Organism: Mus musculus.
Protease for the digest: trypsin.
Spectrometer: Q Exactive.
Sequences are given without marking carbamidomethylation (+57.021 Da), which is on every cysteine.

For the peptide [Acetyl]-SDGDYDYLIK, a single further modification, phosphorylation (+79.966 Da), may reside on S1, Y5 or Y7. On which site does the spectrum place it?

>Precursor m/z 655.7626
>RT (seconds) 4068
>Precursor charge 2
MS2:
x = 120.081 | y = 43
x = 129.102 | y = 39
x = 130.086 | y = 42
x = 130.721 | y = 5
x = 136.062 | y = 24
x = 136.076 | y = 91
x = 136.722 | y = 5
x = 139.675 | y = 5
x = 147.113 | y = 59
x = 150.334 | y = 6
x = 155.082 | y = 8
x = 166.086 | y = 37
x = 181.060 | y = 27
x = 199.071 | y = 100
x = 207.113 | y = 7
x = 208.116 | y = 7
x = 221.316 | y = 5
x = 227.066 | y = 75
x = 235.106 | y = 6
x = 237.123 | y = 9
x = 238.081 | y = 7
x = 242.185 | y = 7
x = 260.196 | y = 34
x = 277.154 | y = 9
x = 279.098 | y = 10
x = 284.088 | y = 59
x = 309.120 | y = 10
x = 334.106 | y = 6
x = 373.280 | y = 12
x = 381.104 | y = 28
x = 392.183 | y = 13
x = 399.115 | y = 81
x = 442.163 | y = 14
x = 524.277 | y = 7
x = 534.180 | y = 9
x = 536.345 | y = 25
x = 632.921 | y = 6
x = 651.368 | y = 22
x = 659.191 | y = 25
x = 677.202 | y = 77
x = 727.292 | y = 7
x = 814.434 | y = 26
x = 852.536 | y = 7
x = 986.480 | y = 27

S1 is the modified position, so the peptide reads [Acetyl]-S[Phospho]DGDYDYLIK. Evidence: y6 at 814.434 and y8 at 986.480. Fits S1. Does not fit Y5. The site that agrees with y4 at 536.345, y6 at 814.434 and y8 at 986.480 is S1 and not Y7.

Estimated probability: 99%
What each peak is:
* 147.11 = y1
* 260.20 = y2
* 373.28 = y3
* 536.35 = y4
* 651.37 = y5
* 814.43 = y6
* 986.48 = y8
* 129.10 = y1-H2O
* 130.09 = y1-NH3
* 242.19 = y2-H2O
* 227.07 = b2-H3PO4
* 284.09 = b3-H3PO4
* 399.12 = b4-H3PO4
* 677.20 = b6-H3PO4
* 277.15 = internal-YL
* 279.10 = internal-DY
* 392.18 = internal-DYL
* 442.16 = internal-YDY
* 136.08 = imm(Y)